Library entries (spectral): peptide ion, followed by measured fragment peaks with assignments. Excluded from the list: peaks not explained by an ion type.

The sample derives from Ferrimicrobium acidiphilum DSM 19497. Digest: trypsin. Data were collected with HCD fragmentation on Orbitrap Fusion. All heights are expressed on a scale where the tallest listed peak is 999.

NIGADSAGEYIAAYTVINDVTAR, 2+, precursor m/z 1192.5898
• 200.139 [70] = a2
• 228.133 [84] = b2
• 246.157 [41] = y2
• 347.203 [115] = y3
• 357.177 [46] = int(IGAD)
• 446.275 [48] = y4
• 471.221 [58] = b5
• 558.248 [41] = b6
• 561.305 [54] = y5
• 601.297 [38] = a7
• 612.262 [71] = b7-NH3
• 629.289 [98] = b7
• 675.345 [191] = y6
• 788.426 [320] = y7
• 798.326 [72] = b9-NH3
• 815.358 [60] = b9
• 887.493 [136] = y8
• 960.411 [48] = b10-H2O
• 961.400 [96] = b10-NH3
• 978.421 [182] = b10
• 988.546 [373] = y9
• 1073.477 [54] = b11-H2O
• 1074.476 [104] = b11-NH3
• 1091.502 [167] = b11
• 1145.514 [79] = b12-NH3
• 1151.609 [441] = y10
• 1162.547 [101] = b12
• 1183.577 [57] = parent-H2O++
• 1222.643 [571] = y11
• 1233.579 [109] = b13
• 1293.682 [999] = y12
• 1396.622 [61] = b14
• 1406.761 [380] = y13
• 1569.828 [372] = y14
• 1698.877 [64] = y15
• 1755.900 [377] = y16
• 1826.947 [107] = y17
• 1913.947 [75] = y18
• 1914.963 [121] = y18 13C
Confidence in the match: 0.99